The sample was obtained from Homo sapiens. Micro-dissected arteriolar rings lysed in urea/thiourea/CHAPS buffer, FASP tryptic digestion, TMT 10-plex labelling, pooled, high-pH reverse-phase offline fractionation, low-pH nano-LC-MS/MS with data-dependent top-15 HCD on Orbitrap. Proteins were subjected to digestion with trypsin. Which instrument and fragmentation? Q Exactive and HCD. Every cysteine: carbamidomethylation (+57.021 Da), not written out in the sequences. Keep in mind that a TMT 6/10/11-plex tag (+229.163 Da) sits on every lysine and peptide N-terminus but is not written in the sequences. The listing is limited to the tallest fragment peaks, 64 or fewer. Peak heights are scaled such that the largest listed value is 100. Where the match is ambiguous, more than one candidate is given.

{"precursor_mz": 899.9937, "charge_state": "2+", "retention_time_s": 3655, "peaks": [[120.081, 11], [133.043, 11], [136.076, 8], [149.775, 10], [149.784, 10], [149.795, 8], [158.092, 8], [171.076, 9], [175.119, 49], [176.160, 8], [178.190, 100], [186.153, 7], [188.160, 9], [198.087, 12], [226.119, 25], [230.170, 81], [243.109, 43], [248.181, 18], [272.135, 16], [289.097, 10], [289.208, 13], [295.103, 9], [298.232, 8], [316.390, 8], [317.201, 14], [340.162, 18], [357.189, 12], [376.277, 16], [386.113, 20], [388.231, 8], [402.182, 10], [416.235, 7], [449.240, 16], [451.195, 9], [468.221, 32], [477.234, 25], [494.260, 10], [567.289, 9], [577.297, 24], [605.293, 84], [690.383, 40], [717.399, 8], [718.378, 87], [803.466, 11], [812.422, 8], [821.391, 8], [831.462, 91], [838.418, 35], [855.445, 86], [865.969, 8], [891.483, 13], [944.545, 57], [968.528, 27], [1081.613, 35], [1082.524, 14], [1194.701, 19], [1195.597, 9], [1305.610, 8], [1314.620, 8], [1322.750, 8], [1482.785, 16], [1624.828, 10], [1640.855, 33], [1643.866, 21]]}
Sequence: SCQIIIPQNQVNR (confidence 99%)
PTMs: only the fixed ones; Elemental formula: C73[13C]4H132N23[15N]O23S; Precursor mass error: +0.3 ppm; Explained intensity: 70%; Stretches of unproven order: P7-Q10, V11-N12
Annotated peaks:
  133.043 imm(C(cam))
  158.092 y1-NH3
  175.119 y1
  226.119 PQ internal
  230.170 intact tag
  243.109 QN internal
  272.135 y2-NH3
  289.097 CQ internal
  289.208 a1
  317.201 b1
  340.162 PQN internal
  388.231 y3
  402.182 CQI internal
  449.240 a2
  468.221 PQNQ internal
  477.234 b2
  567.289 PQNQV internal
  577.297 a3
  605.293 b3
  690.383 a4
  718.378 b4
  803.466 a5
  831.462 b5
  838.418 y7-NH3
  855.445 y7
  891.483 precursor-NH3++
  944.545 b6
  968.528 y8
  1081.613 y9
  1194.701 y10
  1322.750 y11
  1482.785 y12